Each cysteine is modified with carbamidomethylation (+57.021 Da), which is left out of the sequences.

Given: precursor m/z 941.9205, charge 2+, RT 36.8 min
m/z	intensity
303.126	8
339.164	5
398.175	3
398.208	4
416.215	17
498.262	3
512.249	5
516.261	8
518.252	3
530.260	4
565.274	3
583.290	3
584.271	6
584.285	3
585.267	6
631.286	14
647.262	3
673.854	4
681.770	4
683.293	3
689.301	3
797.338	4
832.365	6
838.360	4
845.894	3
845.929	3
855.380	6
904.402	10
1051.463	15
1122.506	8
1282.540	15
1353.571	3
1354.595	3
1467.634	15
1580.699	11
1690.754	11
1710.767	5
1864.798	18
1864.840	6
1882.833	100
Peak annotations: y4 516.261; y5 631.286; y7 904.402; y8 1051.463; y9 1122.506; y10 1282.540; y11 1353.571; y12 1467.634; y13 1580.699; b3 303.126; b4 416.215; b5 530.260; b8 832.365; y14-H2O 1690.754; y14-H2O(2+) 845.894; b4-H2O 398.208; b5-H2O 512.249; b6-H2O 583.290; b6-NH3 584.271; prec 1882.833
Assignment: SSQINACAFCLDMHTK
P(correct): 0.99
Other candidates: none close
PTMs: only the fixed ones | Mass error: +4.9 ppm | Share of listed intensity explained: 74% | Backbone bonds with an ion: 9 of 15 | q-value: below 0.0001 | Neutral mass: 1881.826 Da

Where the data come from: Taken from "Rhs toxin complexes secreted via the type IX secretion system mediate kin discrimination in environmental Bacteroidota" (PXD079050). The sample was prepared from Chryseobacterium nematophagum. Sample details: material: culture supernatant (secreted proteins); genotype: wild type; time: overnight culture; extract: TCA precipitation. The digestion used trypsin. Mass spectrometer used: timsTOF HT.